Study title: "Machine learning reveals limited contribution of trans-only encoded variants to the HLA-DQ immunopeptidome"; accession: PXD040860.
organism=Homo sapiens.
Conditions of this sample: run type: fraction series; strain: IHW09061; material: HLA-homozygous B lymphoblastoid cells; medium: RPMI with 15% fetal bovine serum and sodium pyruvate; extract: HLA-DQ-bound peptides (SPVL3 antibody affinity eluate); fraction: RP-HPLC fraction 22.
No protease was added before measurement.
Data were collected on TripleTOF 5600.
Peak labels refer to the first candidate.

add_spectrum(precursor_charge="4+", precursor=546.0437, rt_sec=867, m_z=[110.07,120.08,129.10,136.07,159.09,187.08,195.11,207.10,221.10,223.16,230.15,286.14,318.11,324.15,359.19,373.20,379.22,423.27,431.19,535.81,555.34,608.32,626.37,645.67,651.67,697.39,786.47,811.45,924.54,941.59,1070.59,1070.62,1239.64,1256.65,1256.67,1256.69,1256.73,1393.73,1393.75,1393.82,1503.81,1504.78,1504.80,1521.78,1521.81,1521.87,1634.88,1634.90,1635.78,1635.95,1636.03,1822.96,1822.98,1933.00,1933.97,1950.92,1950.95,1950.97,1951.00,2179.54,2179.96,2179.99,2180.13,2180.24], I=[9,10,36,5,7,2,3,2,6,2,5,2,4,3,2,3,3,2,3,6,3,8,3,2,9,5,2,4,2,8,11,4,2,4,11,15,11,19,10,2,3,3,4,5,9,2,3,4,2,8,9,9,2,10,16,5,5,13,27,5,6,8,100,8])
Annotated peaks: 941.59 y8 | 1070.62 y9 | 535.81 y9++ | 1256.69 y10 | 1393.75 y11 | 697.39 y11++ | 1521.81 y12 | 1634.88 y13 | 1822.96 y15 | 608.32 y15+++ | 230.15 b2 | 359.19 b3 | 555.34 y4-NH3 | 626.37 y5-NH3 | 811.45 y7-NH3 | 924.54 y8-NH3 | 1239.64 y10-NH3 | 1503.81 y12-H2O | 1504.78 y12-NH3 | 1933.97 y16-H2O | 1521.78 b13-NH3 | 318.11 internal EGM | 373.20 internal MLQ | 379.22 internal LQH | 431.19 internal EGML | 110.07 imm. H | 159.09 imm. W | 1504.80 y12-H2O isotope
Rank 1: TKEGMLQHWELGQALRQR
Estimated confidence: 0.90
Mods: none | Explained intensity: 31% | Bond coverage: 8 of 17 | Species: Homo sapiens | Neutral mass: 2180.146 Da | Order taken from the database: T1-K2, G4-M5, L11-R18